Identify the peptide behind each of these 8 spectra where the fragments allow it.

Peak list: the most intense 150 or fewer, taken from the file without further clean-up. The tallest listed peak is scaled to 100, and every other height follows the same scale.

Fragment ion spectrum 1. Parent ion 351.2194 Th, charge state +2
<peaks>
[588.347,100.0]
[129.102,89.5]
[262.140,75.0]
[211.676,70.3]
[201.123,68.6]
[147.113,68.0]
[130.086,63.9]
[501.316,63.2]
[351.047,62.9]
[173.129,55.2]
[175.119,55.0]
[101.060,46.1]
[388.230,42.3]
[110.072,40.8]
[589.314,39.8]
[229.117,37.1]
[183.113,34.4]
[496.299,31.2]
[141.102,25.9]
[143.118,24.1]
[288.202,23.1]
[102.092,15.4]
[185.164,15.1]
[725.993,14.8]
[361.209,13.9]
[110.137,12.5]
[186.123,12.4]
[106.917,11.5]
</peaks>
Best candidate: ISLGGVR [very likely]
Mods: none
Cleavages seen: 4 of 6
Organism: Bacillus subtilis
Residues the ladder does not order: G4-V6
Annotated peaks: y6 (588.347); b2 (201.123); y5 (501.316); a2 (173.129); y1 (175.119); y4 (388.230); b2-H2O (183.113)

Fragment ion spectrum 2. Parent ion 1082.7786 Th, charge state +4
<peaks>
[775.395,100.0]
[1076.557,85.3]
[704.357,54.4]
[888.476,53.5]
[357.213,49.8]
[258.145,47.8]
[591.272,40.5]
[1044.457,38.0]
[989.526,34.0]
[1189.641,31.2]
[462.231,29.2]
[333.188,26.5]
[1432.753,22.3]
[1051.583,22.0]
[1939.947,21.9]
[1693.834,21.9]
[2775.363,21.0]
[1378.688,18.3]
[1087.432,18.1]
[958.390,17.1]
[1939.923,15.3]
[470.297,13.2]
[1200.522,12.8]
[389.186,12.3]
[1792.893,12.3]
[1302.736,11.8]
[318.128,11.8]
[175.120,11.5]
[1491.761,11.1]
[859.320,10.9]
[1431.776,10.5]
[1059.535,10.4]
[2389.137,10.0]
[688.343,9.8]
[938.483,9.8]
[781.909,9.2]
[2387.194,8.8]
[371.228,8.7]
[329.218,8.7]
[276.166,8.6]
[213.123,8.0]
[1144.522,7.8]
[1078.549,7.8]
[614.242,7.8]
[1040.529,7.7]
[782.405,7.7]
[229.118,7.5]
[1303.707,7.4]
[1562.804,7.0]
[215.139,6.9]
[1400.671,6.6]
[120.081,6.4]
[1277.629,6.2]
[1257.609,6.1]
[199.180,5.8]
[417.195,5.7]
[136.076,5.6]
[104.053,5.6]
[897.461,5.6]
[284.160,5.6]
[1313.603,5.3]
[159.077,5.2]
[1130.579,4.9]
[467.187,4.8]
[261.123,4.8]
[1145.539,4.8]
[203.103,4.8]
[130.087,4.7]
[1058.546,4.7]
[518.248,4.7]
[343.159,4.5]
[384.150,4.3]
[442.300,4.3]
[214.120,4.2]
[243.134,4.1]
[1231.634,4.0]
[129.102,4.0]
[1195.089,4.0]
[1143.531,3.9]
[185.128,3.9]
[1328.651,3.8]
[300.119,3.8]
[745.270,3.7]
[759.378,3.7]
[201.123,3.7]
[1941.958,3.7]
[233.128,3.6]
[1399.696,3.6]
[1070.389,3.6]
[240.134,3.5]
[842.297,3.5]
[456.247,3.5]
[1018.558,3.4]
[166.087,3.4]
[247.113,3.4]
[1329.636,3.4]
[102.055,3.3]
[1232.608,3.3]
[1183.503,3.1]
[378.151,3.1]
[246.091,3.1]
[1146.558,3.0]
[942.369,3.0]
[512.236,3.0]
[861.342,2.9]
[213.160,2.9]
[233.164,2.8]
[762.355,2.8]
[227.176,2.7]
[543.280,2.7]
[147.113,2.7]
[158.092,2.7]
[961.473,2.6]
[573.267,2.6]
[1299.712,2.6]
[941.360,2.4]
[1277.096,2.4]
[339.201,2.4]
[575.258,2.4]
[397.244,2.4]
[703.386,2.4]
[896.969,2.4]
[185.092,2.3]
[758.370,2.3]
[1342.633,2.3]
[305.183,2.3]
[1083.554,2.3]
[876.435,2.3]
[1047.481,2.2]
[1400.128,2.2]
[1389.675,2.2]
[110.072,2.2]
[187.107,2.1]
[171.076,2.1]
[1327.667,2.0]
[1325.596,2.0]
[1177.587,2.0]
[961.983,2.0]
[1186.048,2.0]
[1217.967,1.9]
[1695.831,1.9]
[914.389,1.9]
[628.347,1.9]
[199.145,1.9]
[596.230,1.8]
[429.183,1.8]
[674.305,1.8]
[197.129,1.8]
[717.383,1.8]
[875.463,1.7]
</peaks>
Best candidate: TTDVTGIIHLPEGVEMVM(ox)PGDNTEMNVELISTIAIEEGTR [very likely]
Mods: oxidation on M18
Cleavages seen: 29 of 39
Organism: Bacillus subtilis
Residues the ladder does not order: I8-H9, P11-V14, G20-E24, N26-V27
Annotated peaks: y7 (775.395); y10 (1076.557); y6 (704.357); y8 (888.476); internal-VTG (258.145); y5 (591.272); y9 (989.526); y11 (1189.641); y4 (462.231); y3 (333.188); b10 (1051.583); b18 (1939.947); b16 (1693.834); b17 (1792.893); y12 (1302.736); b3 (318.128); y1 (175.120); y13 (1431.776); y10-NH3 (1059.535); y22 (2389.137); b7 (688.343); b9 (938.483); b15²⁺ (781.909); internal-VTGI (371.228); y2 (276.166); internal-PGDNTE (614.242); b15²⁺ isotope (782.405); internal-VE (229.118); b15 (1562.804); internal-TI (215.139); internal-II-CO (199.180); b4 (417.195); imm(M) (104.053); internal-TG (159.077); b2 (203.103); y10-H2O (1058.546); b5 (518.248); internal-NVE (343.159); internal-PGDN (384.150); internal-NV (214.120); internal-EL (243.134); y22²⁺ (1195.089); internal-IA (185.128); b3-H2O (300.119); internal-VT (201.123); internal-VTG-H2O (240.134); internal-NVEL (456.247); internal-VM(ox) (247.113); imm(E) (102.055); internal-MVM(ox) (378.151); internal-MN (246.091); y21²⁺ (1146.558); internal-PEGVE (512.236); internal-II (227.176); y1-NH3 (158.092); b18-H2O²⁺ (961.473); y5-H2O (573.267); b24²⁺ (1277.096); b6 (575.258); b17²⁺ (896.969); b2-H2O (185.092); y7-NH3 (758.370); b25²⁺ (1342.633); imm(H) (110.072); b18-H2O²⁺ isotope (961.983); y31²⁺ (1695.831); internal-TI-H2O (197.129); b14²⁺ (717.383)

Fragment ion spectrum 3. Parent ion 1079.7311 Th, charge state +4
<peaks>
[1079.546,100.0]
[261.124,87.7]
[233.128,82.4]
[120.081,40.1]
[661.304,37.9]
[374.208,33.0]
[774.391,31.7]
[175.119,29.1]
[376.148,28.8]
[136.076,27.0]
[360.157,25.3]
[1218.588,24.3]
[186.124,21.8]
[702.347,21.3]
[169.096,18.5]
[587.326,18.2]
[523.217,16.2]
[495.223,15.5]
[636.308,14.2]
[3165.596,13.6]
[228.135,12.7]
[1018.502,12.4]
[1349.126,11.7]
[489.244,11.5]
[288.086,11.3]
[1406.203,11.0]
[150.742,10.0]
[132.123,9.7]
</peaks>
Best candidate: FDPYINVDPGTM(ox)SPYQHGEVFVTDDGAETDLDLGHYER [toss-up]
Annotated peaks: imm(F) (120.081); y5 (661.304); internal-PYI (374.208); y6 (774.391); y1 (175.119); internal-DPY (376.148); imm(Y) (136.076); b3 (360.157); y10 (1218.588); internal-PYINVD (702.347); internal-PYINV (587.326); b4 (523.217); a4 (495.223); b5 (636.308); internal-DDG (288.086)

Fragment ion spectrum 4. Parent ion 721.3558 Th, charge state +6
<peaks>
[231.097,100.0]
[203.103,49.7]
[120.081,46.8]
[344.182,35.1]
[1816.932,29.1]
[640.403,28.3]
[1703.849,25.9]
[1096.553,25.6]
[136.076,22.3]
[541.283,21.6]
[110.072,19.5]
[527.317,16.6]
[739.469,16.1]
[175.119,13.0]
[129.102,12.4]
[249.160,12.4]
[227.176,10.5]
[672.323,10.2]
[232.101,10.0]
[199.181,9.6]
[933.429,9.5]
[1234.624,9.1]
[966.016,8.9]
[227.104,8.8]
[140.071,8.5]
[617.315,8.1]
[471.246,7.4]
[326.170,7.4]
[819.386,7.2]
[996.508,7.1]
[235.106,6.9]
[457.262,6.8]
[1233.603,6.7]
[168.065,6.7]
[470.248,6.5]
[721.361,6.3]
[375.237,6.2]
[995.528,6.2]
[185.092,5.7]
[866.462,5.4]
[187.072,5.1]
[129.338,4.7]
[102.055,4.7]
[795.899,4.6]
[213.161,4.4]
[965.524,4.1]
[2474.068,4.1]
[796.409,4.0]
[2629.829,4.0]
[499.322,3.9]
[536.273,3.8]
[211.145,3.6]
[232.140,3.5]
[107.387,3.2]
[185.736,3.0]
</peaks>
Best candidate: KGEVIIVVDDEDRENEGDFVALAEHATPEVINFMATHGR [very likely]
Mods: none
Cleavages seen: 10 of 38
Organism: Bacillus subtilis
Residues the ladder does not order: K1-I5, V8-I31, T36-H37
Annotated peaks: imm(F) (120.081); b6 (640.403); y5 (541.283); imm(H) (110.072); b5 (527.317); b7 (739.469); y1 (175.119); y6 (672.323); y8 (933.429); internal-PEV (326.170); y7 (819.386); y23-NH3²⁺ (1233.603); y4 (470.248); precursor⁶⁺ (721.361); imm(E) (102.055); a5 (499.322); y2 (232.140)

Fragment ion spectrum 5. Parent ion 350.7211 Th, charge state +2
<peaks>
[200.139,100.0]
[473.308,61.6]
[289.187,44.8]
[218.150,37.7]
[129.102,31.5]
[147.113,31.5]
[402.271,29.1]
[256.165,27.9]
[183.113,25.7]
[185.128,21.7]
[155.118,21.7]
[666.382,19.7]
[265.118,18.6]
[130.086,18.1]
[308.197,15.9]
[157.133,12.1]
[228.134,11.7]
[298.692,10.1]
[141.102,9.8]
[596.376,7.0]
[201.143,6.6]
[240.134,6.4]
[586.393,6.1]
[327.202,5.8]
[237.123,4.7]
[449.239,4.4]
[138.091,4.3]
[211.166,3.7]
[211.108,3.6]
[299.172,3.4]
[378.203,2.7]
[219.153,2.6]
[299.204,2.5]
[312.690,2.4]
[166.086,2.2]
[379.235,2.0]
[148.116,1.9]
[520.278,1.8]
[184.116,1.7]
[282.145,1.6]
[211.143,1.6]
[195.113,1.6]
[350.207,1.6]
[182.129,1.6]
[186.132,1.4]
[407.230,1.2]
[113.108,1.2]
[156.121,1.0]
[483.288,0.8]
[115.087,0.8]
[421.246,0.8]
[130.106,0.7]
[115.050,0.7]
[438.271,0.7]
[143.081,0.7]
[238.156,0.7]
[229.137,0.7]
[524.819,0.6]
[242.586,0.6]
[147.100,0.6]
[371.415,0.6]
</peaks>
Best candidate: NLALAAK [very likely]
Mods: none
Cleavages seen: 6 of 6
Organism: Bacillus subtilis
Residues the ladder does not order: none
Annotated peaks: a2 (200.139); y5 (473.308); y3 (289.187); y2 (218.150); y1-H2O (129.102); y1 (147.113); y4 (402.271); internal-ALA (256.165); internal-LA (185.128); y1-NH3 (130.086); internal-LA-CO (157.133); b2 (228.134); a2 isotope (201.143); y6 (586.393); internal-ALAA (327.202); b2-NH3 (211.108); b3 (299.172); y2 isotope (219.153); y1 isotope (148.116); b3-NH3 (282.145); internal-LA isotope (186.132); b5 (483.288); internal-AA-CO (115.087); y1-H2O isotope (130.106); internal-AA (143.081); b2 isotope (229.137)

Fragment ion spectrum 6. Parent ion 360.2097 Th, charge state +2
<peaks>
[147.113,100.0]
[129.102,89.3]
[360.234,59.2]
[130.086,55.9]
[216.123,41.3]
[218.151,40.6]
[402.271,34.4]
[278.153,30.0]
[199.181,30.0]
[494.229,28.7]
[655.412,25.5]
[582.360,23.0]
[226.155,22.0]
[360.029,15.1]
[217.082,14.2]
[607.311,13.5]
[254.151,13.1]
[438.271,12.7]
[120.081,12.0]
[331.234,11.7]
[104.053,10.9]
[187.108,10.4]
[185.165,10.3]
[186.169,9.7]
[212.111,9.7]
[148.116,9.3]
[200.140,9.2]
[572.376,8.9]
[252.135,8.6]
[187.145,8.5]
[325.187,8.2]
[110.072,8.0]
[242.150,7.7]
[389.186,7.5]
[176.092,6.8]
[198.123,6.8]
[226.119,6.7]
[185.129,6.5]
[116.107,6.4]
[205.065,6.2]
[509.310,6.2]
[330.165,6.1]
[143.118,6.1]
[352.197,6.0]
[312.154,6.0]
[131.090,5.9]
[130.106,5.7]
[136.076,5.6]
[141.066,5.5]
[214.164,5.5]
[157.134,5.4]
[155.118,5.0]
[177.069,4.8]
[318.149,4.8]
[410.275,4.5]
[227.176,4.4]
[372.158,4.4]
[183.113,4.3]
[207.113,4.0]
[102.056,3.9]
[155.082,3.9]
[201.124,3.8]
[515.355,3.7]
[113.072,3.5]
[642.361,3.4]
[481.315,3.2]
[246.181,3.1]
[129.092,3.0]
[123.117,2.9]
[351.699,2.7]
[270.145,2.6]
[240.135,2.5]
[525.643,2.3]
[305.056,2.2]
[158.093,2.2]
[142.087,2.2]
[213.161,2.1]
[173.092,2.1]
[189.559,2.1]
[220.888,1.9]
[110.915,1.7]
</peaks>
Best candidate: M(ox)GIALAK [very likely]
Mods: oxidation on M1
Cleavages seen: 6 of 6
Organism: Bacillus subtilis
Residues the ladder does not order: none
Annotated peaks: y1 (147.113); y1-H2O (129.102); y1-NH3 (130.086); y2 (218.151); y4 (402.271); b3-CH4SO (254.151); b5-CH4SO (438.271); y3 (331.234); imm(M) (104.053); y1 isotope (148.116); y2-H2O (200.140); y6 (572.376); b4-CH4SO (325.187); internal-GIA (242.150); b4 (389.186); b2 (205.065); b6-CH4SO (509.310); y1-NH3 isotope (131.090); y1-H2O isotope (130.106); b2-CH4SO (141.066); a2 (177.069); b3 (318.149); y2-NH3 (201.124); y5 (515.355); precursor-NH3²⁺ (351.699)

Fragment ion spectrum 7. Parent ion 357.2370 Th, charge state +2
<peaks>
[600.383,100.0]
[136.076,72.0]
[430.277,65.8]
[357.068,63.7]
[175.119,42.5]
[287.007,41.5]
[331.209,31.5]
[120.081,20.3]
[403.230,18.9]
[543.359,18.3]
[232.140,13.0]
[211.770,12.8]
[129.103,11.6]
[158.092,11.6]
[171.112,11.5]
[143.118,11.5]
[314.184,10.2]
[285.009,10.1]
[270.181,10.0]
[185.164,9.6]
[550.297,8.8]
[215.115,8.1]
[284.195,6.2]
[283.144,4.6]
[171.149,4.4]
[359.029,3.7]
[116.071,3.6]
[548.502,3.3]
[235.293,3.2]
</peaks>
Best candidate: IGIVVGR [near certain]
Mods: none
Cleavages seen: 6 of 6
Organism: Bacillus subtilis
Residues the ladder does not order: none
Annotated peaks: y6 (600.383); y4 (430.277); y1 (175.119); y3 (331.209); y5 (543.359); y2 (232.140); y1-NH3 (158.092); b2 (171.112); a2 (143.118); y3-NH3 (314.184); internal-GIV (270.181); y2-NH3 (215.115); b3 (284.195)

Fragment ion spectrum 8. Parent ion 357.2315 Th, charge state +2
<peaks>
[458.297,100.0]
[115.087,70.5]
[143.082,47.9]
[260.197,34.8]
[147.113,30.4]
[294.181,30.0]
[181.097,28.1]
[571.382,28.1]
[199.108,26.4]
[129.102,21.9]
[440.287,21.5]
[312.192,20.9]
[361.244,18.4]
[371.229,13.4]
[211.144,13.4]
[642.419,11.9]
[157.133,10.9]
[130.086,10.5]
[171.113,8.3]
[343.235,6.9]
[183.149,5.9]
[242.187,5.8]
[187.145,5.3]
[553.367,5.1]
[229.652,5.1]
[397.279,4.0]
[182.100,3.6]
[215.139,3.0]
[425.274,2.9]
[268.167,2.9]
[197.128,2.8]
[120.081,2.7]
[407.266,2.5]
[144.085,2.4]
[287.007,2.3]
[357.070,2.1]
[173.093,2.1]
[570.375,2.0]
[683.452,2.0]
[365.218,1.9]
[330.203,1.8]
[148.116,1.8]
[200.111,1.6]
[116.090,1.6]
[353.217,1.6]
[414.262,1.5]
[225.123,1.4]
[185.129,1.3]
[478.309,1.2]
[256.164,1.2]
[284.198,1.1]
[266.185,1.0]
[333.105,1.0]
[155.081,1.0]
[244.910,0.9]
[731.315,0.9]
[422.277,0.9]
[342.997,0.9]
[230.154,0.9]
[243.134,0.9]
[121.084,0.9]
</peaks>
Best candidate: AALPTIK [very likely]
Mods: none
Cleavages seen: 6 of 6
Organism: Bacillus subtilis
Residues the ladder does not order: none
Annotated peaks: y4 (458.297); a2 (115.087); b2 (143.082); y2 (260.197); y1 (147.113); internal-LPT-H2O (294.181); internal-PT-H2O (181.097); y5 (571.382); internal-PT (199.108); y1-H2O (129.102); y4-H2O (440.287); internal-LPT (312.192); y3 (361.244); internal-LP (211.144); y6 (642.419); internal-AL-CO (157.133); y1-NH3 (130.086); internal-PT-CO (171.113); y3-H2O (343.235); internal-LP-CO (183.149); y2-H2O (242.187); internal-TI-CO (187.145); y5-H2O (553.367); y4²⁺ (229.652); internal-PT-H2O isotope (182.100); internal-TI (215.139); internal-LPTI (425.274); internal-TI-H2O (197.128); b2 isotope (144.085); y1 isotope (148.116); internal-PT isotope (200.111); a2 isotope (116.090); b4 (353.217); internal-AL (185.129); b3 (256.164); y4²⁺ isotope (230.154)

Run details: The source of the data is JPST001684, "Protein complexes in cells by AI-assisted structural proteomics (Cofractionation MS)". The sample analysed here came from Bacillus subtilis subsp. subtilis str. 168. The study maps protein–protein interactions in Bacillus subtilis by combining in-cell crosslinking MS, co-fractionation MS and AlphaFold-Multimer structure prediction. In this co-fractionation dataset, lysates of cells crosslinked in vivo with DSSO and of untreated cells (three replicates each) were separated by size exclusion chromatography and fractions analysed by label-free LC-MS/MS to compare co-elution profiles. The proteins had been digested by trypsin. Instrument = Q Exactive.